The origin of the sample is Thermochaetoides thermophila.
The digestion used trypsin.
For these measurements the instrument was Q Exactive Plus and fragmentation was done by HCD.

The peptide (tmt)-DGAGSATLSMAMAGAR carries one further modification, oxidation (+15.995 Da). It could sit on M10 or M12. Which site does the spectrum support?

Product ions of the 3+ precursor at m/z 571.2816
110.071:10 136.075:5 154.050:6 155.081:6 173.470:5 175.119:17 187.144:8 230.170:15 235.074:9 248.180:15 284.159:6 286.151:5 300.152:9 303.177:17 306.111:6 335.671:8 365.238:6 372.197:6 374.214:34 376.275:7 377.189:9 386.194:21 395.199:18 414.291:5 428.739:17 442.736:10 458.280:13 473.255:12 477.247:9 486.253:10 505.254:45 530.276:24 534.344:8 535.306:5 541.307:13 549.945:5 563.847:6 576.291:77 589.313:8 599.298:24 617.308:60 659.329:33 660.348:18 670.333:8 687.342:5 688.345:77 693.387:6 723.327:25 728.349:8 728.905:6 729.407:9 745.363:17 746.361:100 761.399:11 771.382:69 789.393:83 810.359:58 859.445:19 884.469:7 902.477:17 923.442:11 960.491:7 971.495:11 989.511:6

Placement on M10 fits y5 at 505.254 and y6 at 576.291; placement on M12 does not. Modified at M10: (tmt)-DGAGSATLSM(ox)AMAGAR.

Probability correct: 99%
Assigned peaks:
ion	m/z
y1	175.119
tag ion	230.170
SM(ox) internal	235.074
y3-NH3	286.151
y3	303.177
SM(ox)A internal	306.111
y4	374.214
b3	473.255
y5	505.254
b4	530.276
precursor-CH4SO^3	549.945
y6	576.291
a5	589.313
b5-H2O	599.298
b5	617.308
y7-CH4SO	659.329
a6	660.348
b6-H2O	670.333
b6	688.345
y7	723.327
y8-CH4SO	746.361
a7	761.399
b7-H2O	771.382
b7	789.393
y8	810.359
y9-CH4SO	859.445
b8-H2O	884.469
b8	902.477
y9	923.442
y10-CH4SO	960.491
b9-H2O	971.495
b9	989.511